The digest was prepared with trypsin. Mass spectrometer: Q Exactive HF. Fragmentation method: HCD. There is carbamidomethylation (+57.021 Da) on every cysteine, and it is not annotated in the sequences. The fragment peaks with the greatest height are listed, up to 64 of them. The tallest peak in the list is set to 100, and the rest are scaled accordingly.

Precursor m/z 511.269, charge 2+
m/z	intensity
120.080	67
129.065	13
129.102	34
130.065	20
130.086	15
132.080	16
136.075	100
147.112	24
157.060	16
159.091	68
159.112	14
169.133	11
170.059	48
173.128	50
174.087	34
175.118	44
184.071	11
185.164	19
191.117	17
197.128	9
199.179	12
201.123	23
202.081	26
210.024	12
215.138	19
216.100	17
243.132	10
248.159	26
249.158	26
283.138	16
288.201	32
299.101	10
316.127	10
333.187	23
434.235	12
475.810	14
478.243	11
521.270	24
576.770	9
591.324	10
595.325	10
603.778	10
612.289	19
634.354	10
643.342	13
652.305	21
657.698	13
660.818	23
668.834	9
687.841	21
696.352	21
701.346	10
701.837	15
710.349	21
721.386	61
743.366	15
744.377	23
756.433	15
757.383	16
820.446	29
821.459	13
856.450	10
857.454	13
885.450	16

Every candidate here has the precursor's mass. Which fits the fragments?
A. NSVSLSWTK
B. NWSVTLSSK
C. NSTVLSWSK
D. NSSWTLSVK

NSVSLSWTK, listed as A. For the b and y ions, the match counts are 8 for A, 1 for B, 3 for C and 3 for D.

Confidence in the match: 0.99
Fragment ions: 129.10 y1-H2O | 130.09 y1-NH3 | 147.11 y1 | 159.09 immonium W | 174.09 a2 | 184.07 b2-H2O | 202.08 b2 | 248.16 y2 | 283.14 b3-H2O | 434.24 y3 | 521.27 y4 | 634.35 y5 | 721.39 y6 | 820.45 y7